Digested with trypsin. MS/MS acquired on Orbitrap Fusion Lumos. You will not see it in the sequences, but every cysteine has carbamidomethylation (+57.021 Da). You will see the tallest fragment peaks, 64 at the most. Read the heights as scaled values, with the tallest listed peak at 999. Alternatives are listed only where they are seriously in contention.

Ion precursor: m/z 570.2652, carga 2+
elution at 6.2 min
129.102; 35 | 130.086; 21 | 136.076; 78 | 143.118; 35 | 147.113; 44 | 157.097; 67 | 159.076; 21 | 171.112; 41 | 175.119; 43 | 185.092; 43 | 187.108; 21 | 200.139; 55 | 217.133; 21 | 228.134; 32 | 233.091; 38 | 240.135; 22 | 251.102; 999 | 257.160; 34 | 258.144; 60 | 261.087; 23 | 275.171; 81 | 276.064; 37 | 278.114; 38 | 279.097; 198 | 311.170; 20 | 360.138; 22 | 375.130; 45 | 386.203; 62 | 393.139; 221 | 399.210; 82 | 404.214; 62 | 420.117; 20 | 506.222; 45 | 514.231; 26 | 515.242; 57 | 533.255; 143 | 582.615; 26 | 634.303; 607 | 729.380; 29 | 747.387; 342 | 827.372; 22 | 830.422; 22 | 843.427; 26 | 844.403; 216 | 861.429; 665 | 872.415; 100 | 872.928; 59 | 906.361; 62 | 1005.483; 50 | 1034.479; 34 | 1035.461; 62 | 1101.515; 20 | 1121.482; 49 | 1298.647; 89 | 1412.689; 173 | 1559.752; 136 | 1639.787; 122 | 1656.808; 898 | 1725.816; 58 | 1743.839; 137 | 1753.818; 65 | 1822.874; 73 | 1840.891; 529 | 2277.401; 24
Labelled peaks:
- y1-H2O, 129.102
- y1-NH3, 130.086
- immonium Y, 136.076
- y1, 147.113
- internal NL-CO, 200.139
- internal NL, 228.134
- a2, 251.102
- y2-H2O, 257.160
- y2-NH3, 258.144
- b2-H2O, 261.087
- y2, 275.171
- internal YN, 278.114
- b2, 279.097
- internal TEE, 360.138
- b3-H2O, 375.130
- y3-H2O, 386.203
- b3, 393.139
- y3, 404.214
- b4, 506.222
- y4-H2O, 515.242
- y4, 533.255
- y5, 634.303
- y6-H2O, 729.380
- y6, 747.387
- y7-H2O, 843.427
- y7-NH3, 844.403
- y7, 861.429
Best candidate: DYNLTEEQK (firm)
Modified residues: none; Elemental formula: C48H74N12O20; Theoretical neutral mass: 1138.5142 Da; Mass error: +1.4 ppm; Backbone bonds with an ion: 7 of 8; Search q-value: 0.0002